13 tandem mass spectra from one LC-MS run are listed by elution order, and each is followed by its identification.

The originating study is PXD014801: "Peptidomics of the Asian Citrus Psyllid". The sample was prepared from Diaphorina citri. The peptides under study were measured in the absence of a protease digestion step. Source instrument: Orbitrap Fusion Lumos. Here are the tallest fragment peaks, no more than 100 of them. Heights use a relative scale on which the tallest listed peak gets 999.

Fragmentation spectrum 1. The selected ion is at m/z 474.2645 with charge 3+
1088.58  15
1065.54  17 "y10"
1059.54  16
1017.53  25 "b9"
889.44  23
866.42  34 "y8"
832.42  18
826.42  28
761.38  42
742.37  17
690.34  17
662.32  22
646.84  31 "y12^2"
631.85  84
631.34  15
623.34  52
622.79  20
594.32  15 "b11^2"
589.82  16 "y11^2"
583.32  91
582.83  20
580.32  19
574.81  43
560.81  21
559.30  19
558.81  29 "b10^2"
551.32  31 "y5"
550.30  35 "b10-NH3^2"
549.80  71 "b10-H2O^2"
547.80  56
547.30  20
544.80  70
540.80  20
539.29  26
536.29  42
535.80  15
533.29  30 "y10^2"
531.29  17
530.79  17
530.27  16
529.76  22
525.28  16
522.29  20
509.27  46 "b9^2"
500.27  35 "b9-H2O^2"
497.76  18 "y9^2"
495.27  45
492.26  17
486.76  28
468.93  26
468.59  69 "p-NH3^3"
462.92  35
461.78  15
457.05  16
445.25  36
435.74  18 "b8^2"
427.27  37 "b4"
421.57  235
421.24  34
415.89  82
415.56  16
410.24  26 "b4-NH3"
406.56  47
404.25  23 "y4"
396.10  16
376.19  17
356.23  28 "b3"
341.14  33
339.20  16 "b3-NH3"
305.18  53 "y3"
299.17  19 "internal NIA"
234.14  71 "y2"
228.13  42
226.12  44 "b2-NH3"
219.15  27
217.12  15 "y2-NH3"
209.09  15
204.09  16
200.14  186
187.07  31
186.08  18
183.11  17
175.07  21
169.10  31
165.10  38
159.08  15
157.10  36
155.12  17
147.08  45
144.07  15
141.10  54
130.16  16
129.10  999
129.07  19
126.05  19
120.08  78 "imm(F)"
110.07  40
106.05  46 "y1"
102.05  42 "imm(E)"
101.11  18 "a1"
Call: KNIAKGEEFVAKS
Certainty: confident, 99%
Modified residues: none; Cleavages seen: 10 of 12; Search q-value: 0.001; Measured neutral mass: 1419.772 Da; Order taken from the database: G6-E8

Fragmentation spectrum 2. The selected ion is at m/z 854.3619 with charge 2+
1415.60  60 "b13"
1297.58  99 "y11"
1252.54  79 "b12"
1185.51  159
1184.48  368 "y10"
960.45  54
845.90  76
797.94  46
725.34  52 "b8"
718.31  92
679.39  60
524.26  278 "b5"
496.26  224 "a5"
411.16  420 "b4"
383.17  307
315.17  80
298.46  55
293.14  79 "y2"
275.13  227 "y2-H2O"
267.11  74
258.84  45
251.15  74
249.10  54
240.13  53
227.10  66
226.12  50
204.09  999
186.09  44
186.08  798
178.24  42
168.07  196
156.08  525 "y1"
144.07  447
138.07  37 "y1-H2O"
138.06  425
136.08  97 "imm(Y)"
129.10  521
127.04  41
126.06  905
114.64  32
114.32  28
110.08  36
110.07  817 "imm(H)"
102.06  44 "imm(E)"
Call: GSEHLGGSYSYNYHH
Certainty: fairly confident, 90%
Modified residues: none; Cleavages seen: 6 of 14; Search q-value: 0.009; Measured neutral mass: 1706.709 Da; Order taken from the database: G1-H4, G6-S8, Y9-N12

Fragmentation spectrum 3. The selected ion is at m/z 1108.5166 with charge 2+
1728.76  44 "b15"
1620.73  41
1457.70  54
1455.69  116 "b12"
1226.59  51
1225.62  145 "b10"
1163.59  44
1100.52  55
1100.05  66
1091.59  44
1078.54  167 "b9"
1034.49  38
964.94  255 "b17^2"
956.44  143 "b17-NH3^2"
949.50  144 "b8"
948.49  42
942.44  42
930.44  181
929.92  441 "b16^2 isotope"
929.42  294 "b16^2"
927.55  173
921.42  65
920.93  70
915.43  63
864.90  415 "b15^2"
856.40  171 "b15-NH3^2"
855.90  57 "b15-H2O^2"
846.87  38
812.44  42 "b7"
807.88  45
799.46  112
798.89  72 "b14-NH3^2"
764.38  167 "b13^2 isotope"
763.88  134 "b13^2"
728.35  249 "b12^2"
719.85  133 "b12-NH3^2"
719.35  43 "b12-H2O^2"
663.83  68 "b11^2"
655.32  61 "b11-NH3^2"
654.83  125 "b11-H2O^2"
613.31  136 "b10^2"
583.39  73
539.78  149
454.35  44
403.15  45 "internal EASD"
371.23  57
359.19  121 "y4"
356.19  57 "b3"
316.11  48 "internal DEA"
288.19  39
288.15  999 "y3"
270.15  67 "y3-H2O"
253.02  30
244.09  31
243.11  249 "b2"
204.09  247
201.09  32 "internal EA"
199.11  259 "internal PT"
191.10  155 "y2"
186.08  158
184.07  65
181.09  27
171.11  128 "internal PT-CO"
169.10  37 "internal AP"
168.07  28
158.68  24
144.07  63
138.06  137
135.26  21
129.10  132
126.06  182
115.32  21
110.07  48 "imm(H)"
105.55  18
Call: NQIVRNSHEFTEASDEAPTA
Certainty: confident, 99%
Modified residues: none; Cleavages seen: 13 of 19; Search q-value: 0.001; Measured neutral mass: 2215.019 Da; Order taken from the database: N1-Q2, V4-S7, S14-D15, T19-A20

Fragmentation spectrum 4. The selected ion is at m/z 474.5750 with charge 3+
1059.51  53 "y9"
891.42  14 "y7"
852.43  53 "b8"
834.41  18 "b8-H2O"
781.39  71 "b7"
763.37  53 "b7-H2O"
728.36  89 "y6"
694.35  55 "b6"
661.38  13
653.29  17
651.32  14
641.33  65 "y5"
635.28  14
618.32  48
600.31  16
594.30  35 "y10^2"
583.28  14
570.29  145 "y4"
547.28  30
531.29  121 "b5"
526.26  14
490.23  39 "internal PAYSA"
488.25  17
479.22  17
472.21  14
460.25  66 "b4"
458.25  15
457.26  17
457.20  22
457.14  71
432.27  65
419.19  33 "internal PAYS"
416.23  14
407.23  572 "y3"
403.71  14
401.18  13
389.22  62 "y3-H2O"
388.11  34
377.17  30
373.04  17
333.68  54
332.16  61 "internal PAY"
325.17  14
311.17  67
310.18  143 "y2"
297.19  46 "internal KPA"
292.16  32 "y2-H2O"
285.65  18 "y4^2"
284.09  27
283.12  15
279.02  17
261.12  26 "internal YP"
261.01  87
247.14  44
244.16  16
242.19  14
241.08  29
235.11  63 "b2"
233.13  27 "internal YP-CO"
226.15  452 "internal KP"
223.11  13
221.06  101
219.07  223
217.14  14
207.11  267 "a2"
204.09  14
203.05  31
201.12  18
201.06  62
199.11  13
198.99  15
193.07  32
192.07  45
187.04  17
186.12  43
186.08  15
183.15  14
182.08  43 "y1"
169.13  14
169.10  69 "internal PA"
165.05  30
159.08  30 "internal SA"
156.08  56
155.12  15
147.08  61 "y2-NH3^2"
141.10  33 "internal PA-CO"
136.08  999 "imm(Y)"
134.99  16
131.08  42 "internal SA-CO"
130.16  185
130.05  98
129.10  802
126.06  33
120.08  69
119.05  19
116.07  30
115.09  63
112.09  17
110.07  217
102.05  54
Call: AYKPAYSAYPKY
Certainty: confident, 99%
Modified residues: none; Cleavages seen: 10 of 11; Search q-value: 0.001; Measured neutral mass: 1420.703 Da; Order taken from the database: A1-Y2

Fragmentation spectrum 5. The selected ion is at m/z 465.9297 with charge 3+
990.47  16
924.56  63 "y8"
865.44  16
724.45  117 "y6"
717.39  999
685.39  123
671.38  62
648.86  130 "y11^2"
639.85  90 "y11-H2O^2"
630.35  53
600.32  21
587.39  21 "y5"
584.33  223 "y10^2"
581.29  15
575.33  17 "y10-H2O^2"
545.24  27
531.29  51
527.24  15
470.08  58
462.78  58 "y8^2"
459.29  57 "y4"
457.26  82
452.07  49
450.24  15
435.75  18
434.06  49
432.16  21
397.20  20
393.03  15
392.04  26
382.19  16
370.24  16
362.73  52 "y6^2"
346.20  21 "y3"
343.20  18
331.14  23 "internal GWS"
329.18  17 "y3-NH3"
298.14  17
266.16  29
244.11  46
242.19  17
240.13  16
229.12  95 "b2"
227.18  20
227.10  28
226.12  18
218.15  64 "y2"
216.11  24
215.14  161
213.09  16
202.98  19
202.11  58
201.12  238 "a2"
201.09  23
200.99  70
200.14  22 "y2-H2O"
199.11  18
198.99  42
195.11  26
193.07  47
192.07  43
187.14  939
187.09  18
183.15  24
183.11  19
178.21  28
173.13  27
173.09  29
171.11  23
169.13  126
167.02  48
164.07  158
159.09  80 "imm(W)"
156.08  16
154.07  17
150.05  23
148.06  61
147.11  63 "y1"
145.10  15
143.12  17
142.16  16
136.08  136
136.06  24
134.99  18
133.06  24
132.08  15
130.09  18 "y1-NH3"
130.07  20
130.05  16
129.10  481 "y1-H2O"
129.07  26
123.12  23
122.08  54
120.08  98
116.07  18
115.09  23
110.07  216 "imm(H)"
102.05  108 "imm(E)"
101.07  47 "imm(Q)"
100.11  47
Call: VEGWSIHKLQAK
Certainty: confident, 99%
Modified residues: none; Cleavages seen: 9 of 11; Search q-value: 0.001; Measured neutral mass: 1394.767 Da; Order taken from the database: G3-W4, S5-I6

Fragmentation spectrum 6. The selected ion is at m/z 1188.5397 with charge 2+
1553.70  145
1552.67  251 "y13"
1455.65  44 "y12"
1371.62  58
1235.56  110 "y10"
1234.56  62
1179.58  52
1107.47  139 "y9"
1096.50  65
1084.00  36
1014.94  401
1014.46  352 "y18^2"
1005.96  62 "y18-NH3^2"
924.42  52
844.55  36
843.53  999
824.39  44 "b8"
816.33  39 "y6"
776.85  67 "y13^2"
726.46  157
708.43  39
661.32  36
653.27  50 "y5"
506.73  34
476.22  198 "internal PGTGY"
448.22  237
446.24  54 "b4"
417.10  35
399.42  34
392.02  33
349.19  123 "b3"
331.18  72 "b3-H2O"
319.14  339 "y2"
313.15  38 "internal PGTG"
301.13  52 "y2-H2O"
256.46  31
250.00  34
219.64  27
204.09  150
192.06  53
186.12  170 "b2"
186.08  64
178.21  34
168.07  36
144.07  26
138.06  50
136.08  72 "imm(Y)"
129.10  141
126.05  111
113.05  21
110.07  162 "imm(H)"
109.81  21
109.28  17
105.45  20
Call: GKYPGTGYPGYKAGYYNGYHY
Certainty: confident, 99%
Modified residues: none; Cleavages seen: 10 of 20; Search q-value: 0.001; Measured neutral mass: 2375.065 Da; Order taken from the database: G1-K2, G5-Y8, G10-Y11, A13-Y15, N17-Y19, H20-Y21

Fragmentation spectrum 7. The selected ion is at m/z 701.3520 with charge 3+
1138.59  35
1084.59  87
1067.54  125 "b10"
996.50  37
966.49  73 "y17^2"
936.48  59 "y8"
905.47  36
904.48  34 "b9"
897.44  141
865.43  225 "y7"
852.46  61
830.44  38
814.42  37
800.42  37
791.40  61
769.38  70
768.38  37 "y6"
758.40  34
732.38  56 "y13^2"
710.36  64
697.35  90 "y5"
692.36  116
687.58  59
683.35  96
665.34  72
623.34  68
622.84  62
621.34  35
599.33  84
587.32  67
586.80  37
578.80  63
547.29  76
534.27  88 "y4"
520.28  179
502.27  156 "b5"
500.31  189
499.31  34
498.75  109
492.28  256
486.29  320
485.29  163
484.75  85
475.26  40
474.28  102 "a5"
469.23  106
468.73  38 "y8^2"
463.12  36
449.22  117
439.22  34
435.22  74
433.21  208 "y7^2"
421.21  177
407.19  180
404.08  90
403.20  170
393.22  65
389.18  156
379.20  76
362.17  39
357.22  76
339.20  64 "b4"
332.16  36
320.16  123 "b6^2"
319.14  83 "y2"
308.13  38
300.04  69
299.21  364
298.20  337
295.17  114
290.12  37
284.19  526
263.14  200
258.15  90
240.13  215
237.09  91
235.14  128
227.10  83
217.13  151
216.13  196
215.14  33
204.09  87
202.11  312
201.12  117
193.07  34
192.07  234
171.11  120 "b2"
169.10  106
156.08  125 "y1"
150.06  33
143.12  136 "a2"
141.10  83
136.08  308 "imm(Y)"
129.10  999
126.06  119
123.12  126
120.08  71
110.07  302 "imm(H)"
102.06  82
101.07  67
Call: VAPAYHPPAYVAPAYSKYH
Certainty: confident, 99%
Modified residues: none; Cleavages seen: 13 of 18; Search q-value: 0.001; Measured neutral mass: 2101.034 Da; Order taken from the database: V1-A2, P3-A4, P7-A9, S16-K17

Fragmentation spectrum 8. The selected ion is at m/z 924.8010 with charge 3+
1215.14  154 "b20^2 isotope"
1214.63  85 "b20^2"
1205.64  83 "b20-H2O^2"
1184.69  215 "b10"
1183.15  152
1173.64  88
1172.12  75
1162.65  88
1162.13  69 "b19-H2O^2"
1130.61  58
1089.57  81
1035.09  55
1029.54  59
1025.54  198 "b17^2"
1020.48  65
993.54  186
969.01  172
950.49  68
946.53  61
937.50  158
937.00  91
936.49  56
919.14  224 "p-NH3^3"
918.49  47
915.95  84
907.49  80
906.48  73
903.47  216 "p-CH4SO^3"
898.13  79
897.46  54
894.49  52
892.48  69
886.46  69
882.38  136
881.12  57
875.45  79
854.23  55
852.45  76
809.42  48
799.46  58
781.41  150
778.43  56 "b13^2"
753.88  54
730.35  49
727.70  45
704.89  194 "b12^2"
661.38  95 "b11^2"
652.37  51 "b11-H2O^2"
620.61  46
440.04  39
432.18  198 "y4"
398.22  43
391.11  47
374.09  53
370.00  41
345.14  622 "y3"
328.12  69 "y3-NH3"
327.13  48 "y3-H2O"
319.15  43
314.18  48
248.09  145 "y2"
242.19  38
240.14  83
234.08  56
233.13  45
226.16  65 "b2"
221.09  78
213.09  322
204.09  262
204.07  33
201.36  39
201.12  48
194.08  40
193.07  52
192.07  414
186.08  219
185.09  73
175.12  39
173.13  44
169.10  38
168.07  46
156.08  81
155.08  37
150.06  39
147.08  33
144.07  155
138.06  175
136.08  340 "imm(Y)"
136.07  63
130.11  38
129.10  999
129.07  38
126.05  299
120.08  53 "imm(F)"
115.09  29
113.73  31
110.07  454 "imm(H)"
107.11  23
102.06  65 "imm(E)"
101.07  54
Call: KPIVREFKADHSFM[Oxidation]YAIKYSPDN
Certainty: fairly confident, 90%
Modified residues: oxidation on M14; Cleavages seen: 9 of 22; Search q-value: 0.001; Measured neutral mass: 2771.381 Da; Order taken from the database: K1-P2, I3-D10, M14-I17, K18-Y19, D22-N23

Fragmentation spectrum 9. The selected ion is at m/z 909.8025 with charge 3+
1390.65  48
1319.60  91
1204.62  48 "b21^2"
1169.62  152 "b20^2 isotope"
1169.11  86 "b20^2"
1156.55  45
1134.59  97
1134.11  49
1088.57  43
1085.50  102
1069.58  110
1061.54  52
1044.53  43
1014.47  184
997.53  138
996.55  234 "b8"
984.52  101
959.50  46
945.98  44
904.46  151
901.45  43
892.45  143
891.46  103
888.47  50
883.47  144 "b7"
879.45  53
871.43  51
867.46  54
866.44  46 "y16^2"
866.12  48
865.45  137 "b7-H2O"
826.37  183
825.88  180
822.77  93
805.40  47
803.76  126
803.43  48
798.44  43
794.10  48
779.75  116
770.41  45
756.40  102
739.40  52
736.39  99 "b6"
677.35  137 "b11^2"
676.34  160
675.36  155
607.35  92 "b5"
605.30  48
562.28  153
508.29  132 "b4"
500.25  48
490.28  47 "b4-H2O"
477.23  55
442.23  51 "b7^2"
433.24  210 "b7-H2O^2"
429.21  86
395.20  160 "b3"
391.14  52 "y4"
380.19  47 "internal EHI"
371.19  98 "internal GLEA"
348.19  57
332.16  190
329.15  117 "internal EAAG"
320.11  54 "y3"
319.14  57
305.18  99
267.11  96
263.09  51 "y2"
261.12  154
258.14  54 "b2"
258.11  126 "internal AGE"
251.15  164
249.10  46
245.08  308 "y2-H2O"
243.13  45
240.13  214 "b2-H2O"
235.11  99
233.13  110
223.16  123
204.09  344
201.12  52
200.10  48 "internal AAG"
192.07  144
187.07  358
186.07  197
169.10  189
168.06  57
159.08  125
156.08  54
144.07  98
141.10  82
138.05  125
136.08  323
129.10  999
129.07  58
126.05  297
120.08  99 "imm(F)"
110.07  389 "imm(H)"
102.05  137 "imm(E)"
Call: KEHIVEFLKNDIKKEDGLEAAGED
Certainty: fairly confident, 90%
Modified residues: none; Cleavages seen: 11 of 23; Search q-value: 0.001; Measured neutral mass: 2726.386 Da; Order taken from the database: K1-E2, K9-D11, I12-A20, E23-D24
Likely interfering peptide: PAPYAYAAPKYYGSHY, charge 2, m/z 909.93; its peaks: 169.10 -> b2; 319.14 -> y2; 429.21 -> b4; 500.25 -> b5; 1014.47 -> y8; 1085.50 -> y9; 1319.60 -> y11

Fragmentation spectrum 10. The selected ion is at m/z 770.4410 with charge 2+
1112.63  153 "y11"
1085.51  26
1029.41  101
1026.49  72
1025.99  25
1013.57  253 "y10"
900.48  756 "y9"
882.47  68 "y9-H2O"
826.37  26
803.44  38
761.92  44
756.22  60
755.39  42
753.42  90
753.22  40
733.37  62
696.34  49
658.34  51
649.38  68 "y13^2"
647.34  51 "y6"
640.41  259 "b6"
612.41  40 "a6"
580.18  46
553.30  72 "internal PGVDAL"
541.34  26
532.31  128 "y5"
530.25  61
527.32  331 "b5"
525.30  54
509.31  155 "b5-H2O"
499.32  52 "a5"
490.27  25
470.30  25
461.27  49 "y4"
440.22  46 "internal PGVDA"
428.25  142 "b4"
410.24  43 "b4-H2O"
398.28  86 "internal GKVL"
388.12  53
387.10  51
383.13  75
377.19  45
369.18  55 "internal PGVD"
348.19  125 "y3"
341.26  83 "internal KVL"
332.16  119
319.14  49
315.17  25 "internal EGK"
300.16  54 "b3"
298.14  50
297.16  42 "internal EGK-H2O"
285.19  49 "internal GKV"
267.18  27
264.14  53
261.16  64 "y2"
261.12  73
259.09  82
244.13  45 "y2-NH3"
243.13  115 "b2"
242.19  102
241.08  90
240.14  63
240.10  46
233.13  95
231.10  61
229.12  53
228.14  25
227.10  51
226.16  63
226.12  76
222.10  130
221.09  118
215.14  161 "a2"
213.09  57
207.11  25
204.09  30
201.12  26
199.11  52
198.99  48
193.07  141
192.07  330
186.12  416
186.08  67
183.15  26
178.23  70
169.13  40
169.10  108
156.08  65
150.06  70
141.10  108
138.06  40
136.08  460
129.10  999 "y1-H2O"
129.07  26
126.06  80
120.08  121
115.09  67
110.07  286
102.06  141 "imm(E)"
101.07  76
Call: LEGKVLPGVDALSNK
Certainty: confident, 99%
Modified residues: none; Cleavages seen: 10 of 14; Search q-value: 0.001; Measured neutral mass: 1538.867 Da; Order taken from the database: L1-E2, P7-V9, N14-K15

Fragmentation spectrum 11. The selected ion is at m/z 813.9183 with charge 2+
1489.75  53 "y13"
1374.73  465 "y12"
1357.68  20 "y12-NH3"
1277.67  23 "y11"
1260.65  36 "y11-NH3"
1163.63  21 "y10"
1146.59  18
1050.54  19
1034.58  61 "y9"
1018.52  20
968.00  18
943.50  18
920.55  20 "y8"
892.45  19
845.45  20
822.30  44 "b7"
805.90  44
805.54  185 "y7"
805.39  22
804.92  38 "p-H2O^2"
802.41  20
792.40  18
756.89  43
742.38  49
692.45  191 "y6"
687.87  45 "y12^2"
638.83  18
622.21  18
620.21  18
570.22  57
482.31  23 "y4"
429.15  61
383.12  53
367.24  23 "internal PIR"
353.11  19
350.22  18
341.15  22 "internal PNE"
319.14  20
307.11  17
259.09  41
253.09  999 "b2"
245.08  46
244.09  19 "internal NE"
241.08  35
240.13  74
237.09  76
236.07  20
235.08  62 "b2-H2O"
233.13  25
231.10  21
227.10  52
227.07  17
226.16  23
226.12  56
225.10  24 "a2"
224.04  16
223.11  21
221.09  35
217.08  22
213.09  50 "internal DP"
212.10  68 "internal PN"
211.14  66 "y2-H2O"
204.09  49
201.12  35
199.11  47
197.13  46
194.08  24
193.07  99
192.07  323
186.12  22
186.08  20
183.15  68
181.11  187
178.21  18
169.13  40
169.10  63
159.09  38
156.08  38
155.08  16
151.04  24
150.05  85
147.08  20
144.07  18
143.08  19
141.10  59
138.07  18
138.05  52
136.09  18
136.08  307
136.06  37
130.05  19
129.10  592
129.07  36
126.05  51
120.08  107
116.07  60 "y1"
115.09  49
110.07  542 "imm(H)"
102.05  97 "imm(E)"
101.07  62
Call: HDPNENDLPIRPIP
Certainty: confident, 99%
Modified residues: none; Cleavages seen: 10 of 13; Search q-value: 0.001; Measured neutral mass: 1625.822 Da; Order taken from the database: P9-I10, R11-I13

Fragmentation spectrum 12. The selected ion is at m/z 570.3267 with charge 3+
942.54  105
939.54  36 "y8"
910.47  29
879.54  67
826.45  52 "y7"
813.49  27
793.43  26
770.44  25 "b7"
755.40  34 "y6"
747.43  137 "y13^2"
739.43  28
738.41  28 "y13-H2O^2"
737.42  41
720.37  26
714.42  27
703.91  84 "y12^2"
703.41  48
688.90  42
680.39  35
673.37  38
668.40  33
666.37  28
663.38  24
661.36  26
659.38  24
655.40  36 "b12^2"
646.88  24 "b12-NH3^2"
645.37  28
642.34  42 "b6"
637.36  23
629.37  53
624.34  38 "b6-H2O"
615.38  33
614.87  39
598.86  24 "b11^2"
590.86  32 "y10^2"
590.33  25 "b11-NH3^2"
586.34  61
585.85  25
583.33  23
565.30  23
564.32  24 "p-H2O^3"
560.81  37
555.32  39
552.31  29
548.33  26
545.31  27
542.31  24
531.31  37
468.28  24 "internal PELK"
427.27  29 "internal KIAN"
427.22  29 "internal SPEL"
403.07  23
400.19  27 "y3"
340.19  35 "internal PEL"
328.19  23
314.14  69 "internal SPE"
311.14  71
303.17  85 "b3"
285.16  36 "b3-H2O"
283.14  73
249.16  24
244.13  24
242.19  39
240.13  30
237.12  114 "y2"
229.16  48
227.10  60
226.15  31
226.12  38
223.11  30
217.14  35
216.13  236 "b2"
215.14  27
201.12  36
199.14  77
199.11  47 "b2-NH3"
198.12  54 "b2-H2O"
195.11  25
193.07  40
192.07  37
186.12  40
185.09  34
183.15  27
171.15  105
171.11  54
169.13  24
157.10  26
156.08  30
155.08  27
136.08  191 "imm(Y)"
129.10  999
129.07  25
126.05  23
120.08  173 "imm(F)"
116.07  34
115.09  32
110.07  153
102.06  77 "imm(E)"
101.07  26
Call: SKSPELKIANKIYFA
Certainty: confident, 99%
Modified residues: none; Cleavages seen: 10 of 14; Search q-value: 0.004; Measured neutral mass: 1707.958 Da; Order taken from the database: S1-K2, P4-E5, N10-K11, F14-A15

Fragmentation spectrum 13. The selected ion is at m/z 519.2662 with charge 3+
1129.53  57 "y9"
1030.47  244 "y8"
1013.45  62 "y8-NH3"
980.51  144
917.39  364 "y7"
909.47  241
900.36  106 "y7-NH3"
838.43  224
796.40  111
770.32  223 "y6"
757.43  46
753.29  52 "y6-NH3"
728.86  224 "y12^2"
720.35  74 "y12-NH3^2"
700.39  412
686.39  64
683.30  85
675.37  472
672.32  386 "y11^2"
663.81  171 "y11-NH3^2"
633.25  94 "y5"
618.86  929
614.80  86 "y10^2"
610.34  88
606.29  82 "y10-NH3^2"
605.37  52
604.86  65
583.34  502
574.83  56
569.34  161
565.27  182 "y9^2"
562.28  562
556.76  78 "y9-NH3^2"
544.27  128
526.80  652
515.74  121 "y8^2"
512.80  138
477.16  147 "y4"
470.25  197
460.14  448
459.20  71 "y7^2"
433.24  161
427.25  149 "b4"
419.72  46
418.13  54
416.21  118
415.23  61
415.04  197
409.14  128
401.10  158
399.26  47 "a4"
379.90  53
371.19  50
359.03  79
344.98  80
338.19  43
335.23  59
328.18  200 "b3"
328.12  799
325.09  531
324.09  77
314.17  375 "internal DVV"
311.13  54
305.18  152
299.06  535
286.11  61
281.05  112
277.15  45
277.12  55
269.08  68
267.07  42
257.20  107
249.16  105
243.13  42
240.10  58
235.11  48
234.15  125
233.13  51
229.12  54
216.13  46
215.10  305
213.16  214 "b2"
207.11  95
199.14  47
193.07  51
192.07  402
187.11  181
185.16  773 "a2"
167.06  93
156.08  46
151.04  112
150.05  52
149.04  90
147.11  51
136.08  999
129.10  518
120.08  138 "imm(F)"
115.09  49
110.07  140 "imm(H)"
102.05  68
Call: VLDVVIFHRDDNN
Certainty: confident, 99%
Modified residues: none; Cleavages seen: 9 of 12; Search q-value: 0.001; Measured neutral mass: 1554.777 Da; Order taken from the database: D10-N13